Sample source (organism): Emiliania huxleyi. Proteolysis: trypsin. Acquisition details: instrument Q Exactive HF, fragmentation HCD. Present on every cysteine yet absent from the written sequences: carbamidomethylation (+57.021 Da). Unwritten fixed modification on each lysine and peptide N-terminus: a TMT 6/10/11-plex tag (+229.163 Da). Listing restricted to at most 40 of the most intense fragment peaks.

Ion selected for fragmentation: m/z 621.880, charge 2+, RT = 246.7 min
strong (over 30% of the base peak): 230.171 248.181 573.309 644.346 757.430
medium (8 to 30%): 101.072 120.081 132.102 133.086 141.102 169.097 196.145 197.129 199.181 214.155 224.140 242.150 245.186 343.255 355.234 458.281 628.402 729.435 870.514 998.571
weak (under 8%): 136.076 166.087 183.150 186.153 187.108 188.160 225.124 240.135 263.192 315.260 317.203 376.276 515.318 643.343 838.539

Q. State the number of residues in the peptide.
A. The peptide has 9 residues.

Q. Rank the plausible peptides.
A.
- LDDALLQLL (99%)

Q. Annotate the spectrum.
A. 644.346: b4 | 757.430: b5 | 573.309: b3 | 230.171: intact tag | 242.150: internal-LQ | 245.186: y2 | 132.102: y1 | 729.435: a5 | 458.281: b2 | 870.514: b6 | 101.072: imm Q | 343.255: b1 | 355.234: y3-H2O | 998.571: b7 | 214.155: internal-LQ-CO | 315.260: a1

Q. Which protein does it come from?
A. Uncharacterized protein (EMIHUDRAFT_424731, R1EIN1), residues 164 to 172.

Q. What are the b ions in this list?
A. b1, b2, b3, b4, b5, b6 and b7.